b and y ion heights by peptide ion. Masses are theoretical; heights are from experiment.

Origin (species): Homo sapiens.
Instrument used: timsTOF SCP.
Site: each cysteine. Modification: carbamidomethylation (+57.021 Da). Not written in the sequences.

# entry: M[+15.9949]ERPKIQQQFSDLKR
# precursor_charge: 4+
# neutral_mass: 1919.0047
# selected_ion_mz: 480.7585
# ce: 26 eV
#ProductMz, Relative intensity, Annotation
1021.543, 495, y8+
899.477, 484, b7+
893.484, 432, y7+
771.418, 295, b6+
765.425, 326, y6+
752.864, 442, b12++
744.420, 832, y12++
658.334, 631, b5+
651.835, 274, b10++
618.357, 705, y5+
578.301, 726, b9++
531.325, 589, y4+
530.239, 516, b4+
514.271, 926, b8++
450.242, 916, b7++
433.186, 505, b3+
416.298, 979, y3+
386.213, 926, b6++
329.671, 748, b5++
303.214, 284, y2+
217.097, 705, b3++
208.653, 1000, y3++

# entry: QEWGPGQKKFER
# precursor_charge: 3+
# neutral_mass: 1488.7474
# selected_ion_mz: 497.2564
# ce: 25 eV
#ProductMz, Relative intensity, Annotation
1046.574, 49, y9+
892.500, 262, y7+
707.420, 131, y5+
681.352, 361, y11++
658.325, 240, b11++
616.830, 508, y10++
579.325, 273, y4+
523.791, 361, y9++
495.280, 421, y8++
451.230, 317, y3+
446.754, 410, y7++
354.214, 1000, y5++
304.162, 191, y2+

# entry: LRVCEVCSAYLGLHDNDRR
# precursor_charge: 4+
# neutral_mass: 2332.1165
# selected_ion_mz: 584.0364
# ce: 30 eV
#ProductMz, Relative intensity, Annotation
1110.523, 352, y18++
1075.502, 313, b9+
1004.465, 115, b8+
917.433, 313, b7+
812.376, 148, y6+
788.868, 973, y13++
757.403, 472, b6+
708.853, 1000, y12++
676.328, 121, b11++
675.317, 236, y5+
665.337, 929, y11++
658.334, 989, b5+
629.818, 621, y10++
619.786, 385, b10++
560.290, 115, y4+
548.286, 830, y9++
538.255, 154, b9++
529.292, 374, b4+
491.744, 967, y8++
463.234, 406, y7++
406.692, 517, y6++
379.205, 406, b6++
369.261, 319, b3+
331.220, 549, y2+
329.671, 615, b5++
270.192, 698, b2+
265.149, 539, b4++

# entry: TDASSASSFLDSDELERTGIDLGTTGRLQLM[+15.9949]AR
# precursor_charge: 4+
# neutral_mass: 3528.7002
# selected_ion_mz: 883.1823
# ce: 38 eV
#ProductMz, Relative intensity, Annotation
985.435, 394, b19++
967.437, 423, b10+
854.353, 558, b9+
747.418, 510, y6+
724.388, 558, y13++
707.284, 461, b8+
666.874, 635, y12++
620.252, 673, b7+
533.220, 471, b6+
462.183, 221, b5+
375.151, 1000, b4+
288.119, 981, b3+
217.082, 654, b2+

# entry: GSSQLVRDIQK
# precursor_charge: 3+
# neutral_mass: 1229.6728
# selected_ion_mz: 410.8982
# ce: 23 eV
#ProductMz, Relative intensity, Annotation
758.452, 351, y6+
659.383, 88, y5+
587.333, 430, y10++
543.817, 693, y9++
503.282, 438, y4+
500.301, 1000, y8++
436.272, 649, y7++
388.255, 377, y3+
379.730, 640, y6++
330.195, 579, y5++
275.171, 246, y2+

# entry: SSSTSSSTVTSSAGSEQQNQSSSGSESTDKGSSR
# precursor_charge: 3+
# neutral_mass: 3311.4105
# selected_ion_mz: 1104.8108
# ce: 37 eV
#ProductMz, Relative intensity, Annotation
1345.093, 519, y27++
1245.035, 664, y25++
1099.475, 760, b12+
824.363, 298, b9+
807.354, 385, y16++
725.295, 192, b8+
686.303, 740, y14++
649.326, 567, y6+
537.215, 269, b6+
534.299, 442, y5+
406.204, 1000, y4+

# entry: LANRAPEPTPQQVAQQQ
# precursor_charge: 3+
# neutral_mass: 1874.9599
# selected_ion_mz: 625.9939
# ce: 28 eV
#ProductMz, Relative intensity, Annotation
950.505, 268, b9+
926.469, 246, y8+
849.458, 145, b8+
846.427, 145, y15++
801.423, 848, b15++
752.405, 478, b7+
737.394, 449, b14++
701.875, 391, b13++
652.341, 515, b12++
588.312, 159, b11++
573.299, 188, y5+
526.310, 761, b5+
524.283, 94, b10++
475.756, 1000, b9++
474.231, 355, y4+
455.272, 478, b4+
425.233, 536, b8++
403.194, 355, y3+
312.185, 703, b6++
299.171, 181, b3+
275.135, 435, y2+

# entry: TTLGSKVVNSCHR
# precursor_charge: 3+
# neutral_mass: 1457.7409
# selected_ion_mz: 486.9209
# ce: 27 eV
#ProductMz, Relative intensity, Annotation
1086.547, 130, y9+
871.420, 295, y7+
772.352, 403, y6+
687.404, 302, b7+
679.354, 496, y12++
673.283, 834, y5+
642.822, 540, b12++
628.830, 1000, y11++
574.292, 827, b11++
572.288, 719, y10++
559.241, 144, y4+
543.777, 604, y9++
500.261, 611, y8++
472.209, 345, y3+
386.680, 712, y6++
312.178, 309, y2+

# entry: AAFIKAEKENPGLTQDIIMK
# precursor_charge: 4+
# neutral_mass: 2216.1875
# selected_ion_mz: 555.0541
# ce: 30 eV
#ProductMz, Relative intensity, Annotation
848.455, 386, y7+
747.407, 515, y6+
735.901, 436, b14++
731.409, 594, b7+
685.377, 871, b13++
628.835, 911, b12++
619.348, 396, y5+
602.366, 188, b6+
504.321, 386, y4+
403.234, 436, b4+
391.237, 495, y3+
290.150, 1000, b3+
278.153, 544, y2+

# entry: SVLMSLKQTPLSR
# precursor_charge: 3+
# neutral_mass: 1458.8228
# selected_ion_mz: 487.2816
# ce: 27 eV
#ProductMz, Relative intensity, Annotation
988.550, 720, b9+
942.573, 122, y8+
829.489, 415, y7+
701.394, 573, y6+
637.368, 720, y11++
580.826, 671, y10++
573.336, 683, y5+
518.264, 817, b5+
515.306, 646, y9++
472.288, 1000, y4+
431.232, 622, b4+
300.192, 671, b3+
262.151, 646, y2+